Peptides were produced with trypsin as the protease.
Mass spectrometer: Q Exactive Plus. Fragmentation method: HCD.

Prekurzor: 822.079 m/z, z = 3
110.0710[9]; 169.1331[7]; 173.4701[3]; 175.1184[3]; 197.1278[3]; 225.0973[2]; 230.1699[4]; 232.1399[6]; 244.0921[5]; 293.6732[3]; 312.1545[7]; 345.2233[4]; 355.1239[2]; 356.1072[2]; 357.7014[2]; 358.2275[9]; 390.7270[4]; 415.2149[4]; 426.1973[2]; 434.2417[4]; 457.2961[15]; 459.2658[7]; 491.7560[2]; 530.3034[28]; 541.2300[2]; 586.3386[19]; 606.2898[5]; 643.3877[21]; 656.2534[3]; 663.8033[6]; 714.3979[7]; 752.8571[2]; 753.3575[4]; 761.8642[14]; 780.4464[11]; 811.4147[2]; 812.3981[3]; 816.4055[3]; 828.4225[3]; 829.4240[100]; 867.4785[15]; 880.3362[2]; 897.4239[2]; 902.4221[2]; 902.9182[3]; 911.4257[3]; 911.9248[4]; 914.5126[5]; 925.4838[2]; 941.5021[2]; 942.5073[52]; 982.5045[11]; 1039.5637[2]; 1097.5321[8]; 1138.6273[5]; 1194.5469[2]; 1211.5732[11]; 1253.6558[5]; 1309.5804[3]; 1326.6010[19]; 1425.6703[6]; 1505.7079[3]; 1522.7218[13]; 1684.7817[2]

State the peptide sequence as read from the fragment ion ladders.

The precursor m/z of 822.079 at charge 3+ translates to a neutral mass of 2463.215 Da.

In the y series, reading runs from the C-terminus and begins at water plus a proton (19.018):
y1 175.1184: +156.1006 = R
y2 232.1399: +57.0215 = G
y3 345.2233: +113.0834 = L/I
y4 459.2658: +114.0425 = N
y5 530.3034: +71.0376 = A
y6 643.3877: +113.0843 = L/I
y7 780.4464: +137.0587 = H
y8 867.4785: +87.0321 = S
y9 982.5045: +115.0260 = D
y10 1097.5321: +115.0276 = D
y11 1211.5732: +114.0411 = N
y12 1326.6010: +115.0278 = D
y13 1425.6703: +99.0693 = V
y14 1522.7218: +97.0515 = P
Subtract the last y ion from the whole peptide (MH+): 941.50 = a gap, left open

From a start of one proton (1.007), the b ions read from the N-terminal end:
b1 358.2275: +357.2202 = Q with the terminal +229.16
b2 457.2961: +99.0686 = V
b3 586.3386: +129.0425 = E
b4 714.3979: +128.0593 = Q
b5 829.4240: +115.0261 = D
b6 942.5073: +113.0833 = L/I
b7 1039.5637: +97.0564 = P
b8 1138.6273: +99.0636 = V
b9 1253.6558: +115.0285 = D
b(n) 1684.7817: +431.1259 = a gap, left open

Matched peptide: [+229.1629]-QVEQDLPVDNDDSHIANIGR. Calculated mass: 2463.219 Da. The steps do not tell L from I, so the letters chosen there are not shown by the ladders.

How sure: 0.99
Peak assignments: 175.12 (y1); 232.14 (y2); 345.22 (y3); 459.27 (y4); 530.30 (y5); 643.39 (y6); 780.45 (y7); 390.73 (y7++); 867.48 (y8); 434.24 (y8++); 982.50 (y9); 491.76 (y9++); 1097.53 (y10); 1211.57 (y11); 606.29 (y11++); 1326.60 (y12); 663.80 (y12++); 1425.67 (y13); 1522.72 (y14); 761.86 (y14++); 358.23 (b1); 457.30 (b2); 586.34 (b3); 714.40 (b4); 829.42 (b5); 942.51 (b6); 1039.56 (b7); 1138.63 (b8); 1253.66 (b9); 1684.78 (b13); 911.43 (b14++); 1194.55 (y11-NH3); 1309.58 (y12-NH3); 1505.71 (y14-NH3); 752.86 (y14-H2O++); 753.36 (y14-NH3++); 811.41 (b5-H2O); 812.40 (b5-NH3); 925.48 (b6-NH3); 902.42 (b14-H2O++); 902.92 (b14-NH3++); 914.51 (a6); 816.41 (precursor-NH3+++); 169.13 (int PV-CO); 197.13 (int PV); 225.10 (int SH); 244.09 (int QD); 312.15 (int PVD); 426.20 (int PVDN); 656.25 (int PVDNDD); 110.07 (imm(H)); 230.17 (cleaved tag); 911.92 (b14++ iso1)